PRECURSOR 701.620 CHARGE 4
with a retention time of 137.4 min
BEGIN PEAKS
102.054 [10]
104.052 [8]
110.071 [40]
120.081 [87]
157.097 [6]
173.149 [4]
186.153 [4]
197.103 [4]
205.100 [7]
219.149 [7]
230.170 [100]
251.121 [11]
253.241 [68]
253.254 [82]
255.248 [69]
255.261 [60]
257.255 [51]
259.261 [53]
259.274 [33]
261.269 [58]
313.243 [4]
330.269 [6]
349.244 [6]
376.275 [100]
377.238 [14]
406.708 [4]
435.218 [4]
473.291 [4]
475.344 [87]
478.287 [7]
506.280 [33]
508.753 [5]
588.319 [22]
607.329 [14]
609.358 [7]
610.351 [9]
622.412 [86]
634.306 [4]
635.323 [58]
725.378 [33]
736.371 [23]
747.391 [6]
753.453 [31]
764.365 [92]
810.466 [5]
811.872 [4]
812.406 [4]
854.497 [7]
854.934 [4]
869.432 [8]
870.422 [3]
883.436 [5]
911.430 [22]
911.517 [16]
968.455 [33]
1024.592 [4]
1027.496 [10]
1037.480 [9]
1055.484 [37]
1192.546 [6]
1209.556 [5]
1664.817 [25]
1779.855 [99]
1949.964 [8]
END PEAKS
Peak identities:
376.275  y1 +K(tmt)
475.344  y2 +V
622.412  y3 +F
753.453  y4 +M
854.497  y5 +T
911.517  y6 +G
377.238  b1 +(tmt)-F
506.280  b2 +E
635.323  b3 +E
764.365  b4 +E
911.430  b5 +F
968.455  b6 +G
1055.484  b7 +S
1192.546  b8 +H
1664.817  b10 +K(tmt)D
1779.855  b11 +D
1949.964  b13 +IG
1037.480  b7-H2O
349.244  a1
478.287  a2
607.329  a3
736.371  a4
883.436  a5
1027.496  a7
473.291  internal K(tmt)D
588.319  internal K(tmt)DD
610.351  internal HK(tmt)D
725.378  internal HK(tmt)DD
102.054  imm E
104.052  imm M
110.071  imm H
120.081  imm F
230.170  whole tag
Putative IDs:
* (tmt)-FEEEFGSHK(tmt)DDIGTMFVK(tmt) (99%)
Elemental formula: C119[13C]12H198N25[15N]3O37S | Calculated monoisotopic mass: 2802.4507 Da | Bond coverage: 16 of 17 | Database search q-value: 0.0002 | Precursor neutral mass: 2802.451 Da

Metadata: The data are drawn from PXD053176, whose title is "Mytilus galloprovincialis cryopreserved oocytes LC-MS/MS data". Species: Mytilus galloprovincialis. The sample: material: oocytes; multiplexed conditions: seawater control, DMSO 1.5 M, ethylene glycol 1.5 M, each cryoprotectant with flash freezing or monitored slow freezing; fraction: 5. The peptides result from digestion with trypsin. Acquisition was done on LTQ Orbitrap Elite.